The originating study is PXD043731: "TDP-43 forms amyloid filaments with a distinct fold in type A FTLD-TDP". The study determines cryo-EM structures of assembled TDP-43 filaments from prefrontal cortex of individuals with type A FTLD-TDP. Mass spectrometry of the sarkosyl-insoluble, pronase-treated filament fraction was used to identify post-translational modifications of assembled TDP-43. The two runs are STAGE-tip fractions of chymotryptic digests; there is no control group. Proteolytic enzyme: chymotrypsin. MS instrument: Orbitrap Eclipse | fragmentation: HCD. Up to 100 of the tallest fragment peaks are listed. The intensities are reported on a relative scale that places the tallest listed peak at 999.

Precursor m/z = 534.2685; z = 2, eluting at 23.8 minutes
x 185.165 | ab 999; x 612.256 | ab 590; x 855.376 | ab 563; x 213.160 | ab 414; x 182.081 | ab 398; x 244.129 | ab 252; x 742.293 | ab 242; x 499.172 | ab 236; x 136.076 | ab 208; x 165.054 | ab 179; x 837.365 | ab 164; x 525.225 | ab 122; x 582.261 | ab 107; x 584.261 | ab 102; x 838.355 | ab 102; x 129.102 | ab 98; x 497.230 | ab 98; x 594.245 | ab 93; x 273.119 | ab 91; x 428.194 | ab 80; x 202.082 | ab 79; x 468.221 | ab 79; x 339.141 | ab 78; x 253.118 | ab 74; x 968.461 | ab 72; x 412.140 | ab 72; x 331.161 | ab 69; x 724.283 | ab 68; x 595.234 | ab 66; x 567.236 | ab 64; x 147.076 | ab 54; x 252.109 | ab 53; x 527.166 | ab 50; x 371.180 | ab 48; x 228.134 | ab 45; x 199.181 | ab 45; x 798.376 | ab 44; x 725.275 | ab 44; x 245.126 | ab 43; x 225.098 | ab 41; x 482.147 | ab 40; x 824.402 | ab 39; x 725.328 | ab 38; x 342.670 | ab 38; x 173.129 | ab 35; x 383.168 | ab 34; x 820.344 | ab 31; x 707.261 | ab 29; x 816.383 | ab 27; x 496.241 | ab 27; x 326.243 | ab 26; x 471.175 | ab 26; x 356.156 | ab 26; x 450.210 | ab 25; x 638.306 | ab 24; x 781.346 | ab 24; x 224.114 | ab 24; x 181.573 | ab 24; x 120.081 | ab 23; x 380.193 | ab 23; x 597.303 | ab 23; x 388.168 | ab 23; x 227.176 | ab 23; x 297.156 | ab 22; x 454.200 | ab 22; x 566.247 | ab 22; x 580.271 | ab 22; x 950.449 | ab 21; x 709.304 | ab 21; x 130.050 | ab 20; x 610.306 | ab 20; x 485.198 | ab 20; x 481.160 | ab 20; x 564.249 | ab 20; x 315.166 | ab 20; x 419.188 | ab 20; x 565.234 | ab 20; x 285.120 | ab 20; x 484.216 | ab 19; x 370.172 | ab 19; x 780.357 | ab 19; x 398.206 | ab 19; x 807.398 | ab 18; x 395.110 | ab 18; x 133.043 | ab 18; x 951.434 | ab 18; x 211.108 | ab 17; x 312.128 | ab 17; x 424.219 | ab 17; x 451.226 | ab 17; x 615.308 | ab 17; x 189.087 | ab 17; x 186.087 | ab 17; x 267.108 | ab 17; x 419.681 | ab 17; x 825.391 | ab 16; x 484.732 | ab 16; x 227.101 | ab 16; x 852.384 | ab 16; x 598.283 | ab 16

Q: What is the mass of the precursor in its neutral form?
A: Mass (neutral) 1066.522 Da, computed as (m/z − 1.00728) × 2.

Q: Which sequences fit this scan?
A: VILC[Carbamidomethyl]NHSPQ
Match confidence: 99%

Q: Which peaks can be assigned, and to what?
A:
130.050	y1-NH3
133.043	immonium C(cam)
147.076	y1
185.165	a2
199.181	internal-IL-CO
213.160	b2
224.114	internal-NH-CO
225.098	internal-HS
227.101	y2-NH3
227.176	internal-IL
244.129	y2
252.109	internal-NH
326.243	b3
331.161	y3
339.141	internal-NHS
412.140	internal-C[Carbamidomethyl]NH
419.188	y7-H2O^2
419.681	y7-NH3^2
428.194	y7^2
450.210	y4-H2O
468.221	y4
484.732	y8^2
499.172	internal-C[Carbamidomethyl]NHS
525.225	internal-LC[Carbamidomethyl]NH
564.249	y5-H2O
565.234	y5-NH3
582.261	y5
724.283	y6-H2O
742.293	y6
824.402	b7
837.365	y7-H2O
838.355	y7-NH3
855.376	y7
950.449	y8-H2O
951.434	y8-NH3
968.461	y8

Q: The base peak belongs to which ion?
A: Peak m/z 185.165 -> a2: the first 2 residues (VI), charge 1+, minus CO.